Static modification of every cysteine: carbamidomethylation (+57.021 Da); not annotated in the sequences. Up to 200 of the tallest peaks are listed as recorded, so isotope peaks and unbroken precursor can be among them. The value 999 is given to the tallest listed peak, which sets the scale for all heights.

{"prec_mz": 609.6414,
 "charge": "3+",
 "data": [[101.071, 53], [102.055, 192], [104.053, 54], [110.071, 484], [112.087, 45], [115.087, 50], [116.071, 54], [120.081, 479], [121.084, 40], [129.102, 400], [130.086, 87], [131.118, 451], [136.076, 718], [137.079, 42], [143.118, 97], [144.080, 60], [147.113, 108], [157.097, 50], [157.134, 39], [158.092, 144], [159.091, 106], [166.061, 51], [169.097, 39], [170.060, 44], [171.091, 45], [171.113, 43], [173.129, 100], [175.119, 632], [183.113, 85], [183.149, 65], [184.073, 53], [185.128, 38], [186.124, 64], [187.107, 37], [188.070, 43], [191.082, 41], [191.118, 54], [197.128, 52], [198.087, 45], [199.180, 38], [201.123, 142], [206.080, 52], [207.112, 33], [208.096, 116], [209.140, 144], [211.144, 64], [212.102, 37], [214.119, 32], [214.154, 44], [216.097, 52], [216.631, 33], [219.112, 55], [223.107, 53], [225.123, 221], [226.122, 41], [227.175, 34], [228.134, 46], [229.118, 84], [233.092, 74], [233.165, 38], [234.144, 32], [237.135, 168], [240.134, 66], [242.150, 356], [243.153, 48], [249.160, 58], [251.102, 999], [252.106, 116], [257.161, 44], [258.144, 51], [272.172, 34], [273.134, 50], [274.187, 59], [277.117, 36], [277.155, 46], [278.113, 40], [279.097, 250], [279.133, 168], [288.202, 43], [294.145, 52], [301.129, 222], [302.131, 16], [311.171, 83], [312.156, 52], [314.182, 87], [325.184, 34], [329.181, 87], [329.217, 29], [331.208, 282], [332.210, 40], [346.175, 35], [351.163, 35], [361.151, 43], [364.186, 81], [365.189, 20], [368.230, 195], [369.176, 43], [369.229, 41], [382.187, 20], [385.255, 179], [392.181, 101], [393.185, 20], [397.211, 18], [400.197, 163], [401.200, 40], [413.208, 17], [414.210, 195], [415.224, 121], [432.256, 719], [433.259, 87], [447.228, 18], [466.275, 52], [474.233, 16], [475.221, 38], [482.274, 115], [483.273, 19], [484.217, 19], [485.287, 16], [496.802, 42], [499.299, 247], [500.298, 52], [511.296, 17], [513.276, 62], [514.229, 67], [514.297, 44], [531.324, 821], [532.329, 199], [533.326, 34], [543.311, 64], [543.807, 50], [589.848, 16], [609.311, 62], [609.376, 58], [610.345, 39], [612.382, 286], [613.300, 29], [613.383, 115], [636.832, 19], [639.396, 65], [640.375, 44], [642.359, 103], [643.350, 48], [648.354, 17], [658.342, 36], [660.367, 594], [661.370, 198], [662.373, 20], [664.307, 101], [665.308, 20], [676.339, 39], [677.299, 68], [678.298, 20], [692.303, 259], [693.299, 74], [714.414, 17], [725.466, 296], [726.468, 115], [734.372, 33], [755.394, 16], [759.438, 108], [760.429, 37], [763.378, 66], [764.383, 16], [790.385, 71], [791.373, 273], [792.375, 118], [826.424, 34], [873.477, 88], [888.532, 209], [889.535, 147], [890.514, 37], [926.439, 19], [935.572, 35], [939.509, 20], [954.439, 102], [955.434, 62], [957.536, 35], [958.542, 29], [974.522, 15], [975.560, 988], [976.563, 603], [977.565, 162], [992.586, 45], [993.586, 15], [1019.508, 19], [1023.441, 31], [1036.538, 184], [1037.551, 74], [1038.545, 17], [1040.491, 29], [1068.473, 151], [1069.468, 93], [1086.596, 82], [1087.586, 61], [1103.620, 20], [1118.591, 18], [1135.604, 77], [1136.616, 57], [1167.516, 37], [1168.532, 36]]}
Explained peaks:
  175.119 y1+ +R
  274.187 y2+ +V
  331.208 y3+ +G
  432.256 y4+ +T
  216.631 y4++
  531.324 y5+ +V
  660.367 y6+ +E
  759.438 y7+ +V
  873.477 y8+ +N
  1036.538 y9+ +Y
  1135.604 y10+ +V
  636.832 y11++ +H
  279.097 b2+ +DY
  392.181 b3+ +L
  692.303 b5+ +YH
  791.373 b6+ +V
  954.439 b7+ +Y
  1068.473 b8+ +N
  158.092 y1-NH3+
  257.161 y2-NH3+
  314.182 y3-NH3+
  514.297 y5-NH3+
  642.359 y6-H2O+
  1019.508 y9-NH3+
  1118.591 y10-NH3+
  251.102 a2+
  364.186 a3+
  664.307 a5+
  763.378 a6+
  926.439 a7+
  129.102 int. GV-CO
  157.097 int. GV
  173.129 int. VT-CO
  183.113 int. VT-H2O
  186.124 int. NV-CO
  201.123 int. VT
  209.140 int. HV-CO
  214.119 int. NV
  229.118 int. VE
  237.135 int. HV
  240.134 int. VTG-H2O
  249.160 int. YL-CO
  258.144 int. VTG
  273.134 int. YH-CO
  277.155 int. YL
  278.113 int. YN
  301.129 int. YH
  400.197 int. YHV
  414.210 int. LYH
  102.055 immonium E
  110.071 immonium H
  112.087 immonium R-NH3
  136.076 immonium Y
  137.079 immonium Y M+1
  252.106 a2+ M+1
  302.131 int. YH M+1
  332.210 y3+ M+1
  365.189 a3+ M+1
  393.185 b3+ M+1
  401.200 int. YHV M+1
  433.259 y4+ M+1
  532.329 y5+ M+1
  661.370 y6+ M+1
  662.373 y6+ M+2
  665.308 a5+ M+1
  764.383 a6+ M+1
  792.375 b6+ M+1
  955.434 b7+ M+1
  1069.468 b8+ M+1
  1136.616 y10+ M+1
Shortlist: {"DYLYHVYNVEVTGVR": 0.99}
Elemental formula: C84H123N21O25 | Calculated mass: 1825.8999 Da | Precursor mass error: +1.4 ppm | Intensity explained: 52% | Cleavages seen: 13 of 14 | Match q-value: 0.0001

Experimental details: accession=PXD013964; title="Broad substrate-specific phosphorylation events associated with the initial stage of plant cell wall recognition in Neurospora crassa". The origin of the sample is Neurospora crassa. Conditions of this sample: strain: FGSC 2489; genotype: wild type; medium: Vogel's salts, pre-grown on 2% sucrose; treatment: glucomannodextrins; dose: 2 mM; time: 2 minute. Proteins were subjected to digestion with trypsin. Instrument for these spectra: Q Exactive.